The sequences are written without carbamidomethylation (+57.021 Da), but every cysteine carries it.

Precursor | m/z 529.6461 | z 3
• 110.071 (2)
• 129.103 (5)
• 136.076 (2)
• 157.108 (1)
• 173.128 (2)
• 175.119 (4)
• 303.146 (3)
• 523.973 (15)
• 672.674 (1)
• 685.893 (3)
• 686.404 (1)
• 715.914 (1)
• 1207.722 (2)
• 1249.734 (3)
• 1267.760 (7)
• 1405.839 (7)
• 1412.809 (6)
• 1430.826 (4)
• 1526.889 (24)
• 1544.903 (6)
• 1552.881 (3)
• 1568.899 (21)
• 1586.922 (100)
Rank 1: RYRPGTVALREIR 0.90
Mods: none; Formula: C69H119N25O18; Theoretical neutral mass: 1585.9165 Da; Precursor mass error: -0.0 ppm; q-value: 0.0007; Precursor neutral mass: 1585.916 Da; Stretches of unproven order: R3-I12
What each peak is: imm(Y) (136.08); y1-H2O+ (157.11); y1+ (175.12); b2-NH3+ (303.15); precursor-NH3+++ (523.97); y12++ (715.91); y11+ (1267.76); b12+ (1412.81); y12+ (1430.83); precursor+ (1586.92)

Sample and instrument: Sample origin: Mus musculus. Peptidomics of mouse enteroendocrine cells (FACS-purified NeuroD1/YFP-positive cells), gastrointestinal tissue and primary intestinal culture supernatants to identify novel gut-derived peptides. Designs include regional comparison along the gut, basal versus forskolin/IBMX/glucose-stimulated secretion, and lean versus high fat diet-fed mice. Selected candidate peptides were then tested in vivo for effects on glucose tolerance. The peptides under study were measured in the absence of a protease digestion step. Acquired on Q Exactive.